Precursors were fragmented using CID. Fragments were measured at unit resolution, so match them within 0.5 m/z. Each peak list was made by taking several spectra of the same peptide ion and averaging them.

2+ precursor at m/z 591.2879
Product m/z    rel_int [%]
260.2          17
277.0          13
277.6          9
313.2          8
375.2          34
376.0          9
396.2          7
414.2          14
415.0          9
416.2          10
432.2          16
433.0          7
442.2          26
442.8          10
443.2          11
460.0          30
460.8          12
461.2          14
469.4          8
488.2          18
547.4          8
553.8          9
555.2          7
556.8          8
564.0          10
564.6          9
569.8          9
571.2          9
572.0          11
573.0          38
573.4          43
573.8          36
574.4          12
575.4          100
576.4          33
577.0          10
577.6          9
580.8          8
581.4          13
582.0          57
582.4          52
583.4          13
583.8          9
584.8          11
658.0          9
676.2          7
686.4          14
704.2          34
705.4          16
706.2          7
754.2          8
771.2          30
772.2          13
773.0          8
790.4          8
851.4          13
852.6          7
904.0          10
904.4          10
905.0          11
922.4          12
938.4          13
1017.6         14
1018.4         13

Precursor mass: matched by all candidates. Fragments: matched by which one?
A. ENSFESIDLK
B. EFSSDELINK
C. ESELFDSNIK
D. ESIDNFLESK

The answer is A. Number of matched b and y ions: 9 for A, 2 for B, 4 for C and 2 for D.

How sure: 0.99
Annotated peaks:
260.2	y2
313.2	b3-H2O
375.2	y3
488.2	y4
575.4	y5
576.4	y5+i
582.0	precursor-H2O²⁺
676.2	b6-H2O
704.2	y6
790.4	b7-NH3
851.4	y7
852.6	y7+i
904.4	b8-H2O
922.4	b8
938.4	y8